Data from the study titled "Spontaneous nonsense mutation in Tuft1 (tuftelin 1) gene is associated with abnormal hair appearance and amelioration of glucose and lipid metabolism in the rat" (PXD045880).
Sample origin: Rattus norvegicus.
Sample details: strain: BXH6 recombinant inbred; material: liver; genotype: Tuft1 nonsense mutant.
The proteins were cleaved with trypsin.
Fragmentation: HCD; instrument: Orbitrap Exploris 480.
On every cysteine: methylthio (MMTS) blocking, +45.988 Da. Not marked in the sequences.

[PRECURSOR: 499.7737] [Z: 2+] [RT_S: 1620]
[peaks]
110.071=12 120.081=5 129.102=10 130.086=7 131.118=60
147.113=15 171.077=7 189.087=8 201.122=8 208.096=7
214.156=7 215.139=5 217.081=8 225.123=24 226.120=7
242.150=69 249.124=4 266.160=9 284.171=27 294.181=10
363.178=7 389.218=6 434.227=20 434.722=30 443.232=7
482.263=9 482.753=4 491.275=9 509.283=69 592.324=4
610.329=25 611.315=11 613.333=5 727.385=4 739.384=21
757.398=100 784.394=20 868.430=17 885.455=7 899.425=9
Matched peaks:
110.07  immonium H
120.08  immonium F
129.10  y1-H2O
130.09  y1-NH3
147.11  y1
214.16  a2
225.12  b2-NH3
226.12  internal PQ
242.15  b2
249.12  internal FT
266.16  y2-H2O
284.17  y2
363.18  internal PQH
389.22  b3
434.23  y7-H2O(2+)
434.72  y7-NH3(2+)
443.23  y7(2+)
491.28  y4-H2O
509.28  y4
592.32  y5-H2O
610.33  y5
739.38  y6-H2O
757.40  y6
868.43  y7-NH3
885.46  y7
Candidate: LQFTPQHK
Reliability: almost certain, 99%
Other possibilities: none in contention
Intensity explained: 75% | Cleavages seen: 6 of 7 | From protein: FERM domain containing kindlin 2 (Fermt2, A0A8I6G699) | Position in protein: 326-333 | Organism: Rattus norvegicus | Observed mass: 997.533 Da